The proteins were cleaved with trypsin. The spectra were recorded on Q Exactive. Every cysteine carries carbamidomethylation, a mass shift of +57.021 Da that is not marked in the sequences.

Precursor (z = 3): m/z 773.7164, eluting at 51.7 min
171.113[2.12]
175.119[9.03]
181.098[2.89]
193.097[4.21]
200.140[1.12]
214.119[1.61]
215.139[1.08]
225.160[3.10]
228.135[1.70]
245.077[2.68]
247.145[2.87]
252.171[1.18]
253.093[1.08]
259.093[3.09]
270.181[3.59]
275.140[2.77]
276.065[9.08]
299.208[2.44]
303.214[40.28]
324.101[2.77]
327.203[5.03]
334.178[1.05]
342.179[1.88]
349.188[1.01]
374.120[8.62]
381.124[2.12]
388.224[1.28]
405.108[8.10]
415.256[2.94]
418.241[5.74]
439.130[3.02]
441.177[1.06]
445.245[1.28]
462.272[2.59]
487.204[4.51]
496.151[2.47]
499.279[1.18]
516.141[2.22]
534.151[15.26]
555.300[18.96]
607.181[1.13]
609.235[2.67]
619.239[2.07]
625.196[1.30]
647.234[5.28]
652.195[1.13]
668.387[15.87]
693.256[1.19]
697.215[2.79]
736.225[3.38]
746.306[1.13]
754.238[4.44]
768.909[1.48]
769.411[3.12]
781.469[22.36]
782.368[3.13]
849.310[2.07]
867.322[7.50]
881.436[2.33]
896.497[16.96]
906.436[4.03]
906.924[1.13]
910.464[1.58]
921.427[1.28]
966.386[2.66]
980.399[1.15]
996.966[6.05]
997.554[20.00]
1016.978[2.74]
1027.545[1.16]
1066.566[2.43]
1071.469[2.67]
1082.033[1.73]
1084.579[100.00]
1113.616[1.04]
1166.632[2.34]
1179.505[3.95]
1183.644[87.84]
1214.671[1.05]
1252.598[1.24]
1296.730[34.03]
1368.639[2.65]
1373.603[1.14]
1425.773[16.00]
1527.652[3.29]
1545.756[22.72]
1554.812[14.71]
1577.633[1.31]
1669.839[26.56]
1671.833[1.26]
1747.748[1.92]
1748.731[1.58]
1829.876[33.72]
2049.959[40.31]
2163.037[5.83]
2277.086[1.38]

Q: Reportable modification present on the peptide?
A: Nope.

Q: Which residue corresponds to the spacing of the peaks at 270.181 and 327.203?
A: Measured gap 57.022 versus residue mass 57.021: a match to glycine (G).

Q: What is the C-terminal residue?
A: Arginine [R].

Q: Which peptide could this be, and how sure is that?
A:
1. GVLGYCDEEIVSTDIIHDKR (confidence 0.99)

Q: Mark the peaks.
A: internal LG (171.113) | y1 (175.119) | internal DE (245.077) | b3-18 (252.171) | internal HD (253.093) | internal EE (259.093) | b3 (270.181) | internal CD (276.065) | a4 (299.208) | y2 (303.214) | internal YC (324.101) | b4 (327.203) | internal LGY (334.178) | internal DEE (374.120) | internal GYC (381.124) | internal CDE (405.108) | y3 (418.241) | internal YCD (439.130) | internal DEEI (487.204) | internal GYCD (496.151) | y8^2 (499.279) | internal CDEE (534.151) | y4 (555.300) | y5 (668.387) | y13-18^2 (768.909) | y6 (781.469) | y7 (896.497) | y15-18^2 (906.436) | y15-17^2 (906.924) | y16^2 (996.966) | y17-17^2 (1016.978) | y9-18 (1066.566) | y18^2 (1082.033) | y9 (1084.579) | y10 (1183.644) | y11 (1296.730) | y12 (1425.773) | y13 (1554.812) | y14 (1669.839) | y15 (1829.876) | y17 (2049.959) | y18 (2163.037)

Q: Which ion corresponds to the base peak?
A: m/z 1084.579 corresponds to y9, i.e. the last 9 residues (STDIIHDKR), charge 1+.

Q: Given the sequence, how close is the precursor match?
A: We calculate m/z 773.7144, so the error is +2.6 ppm.

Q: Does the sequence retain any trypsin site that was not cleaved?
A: 1 left uncut: after K19.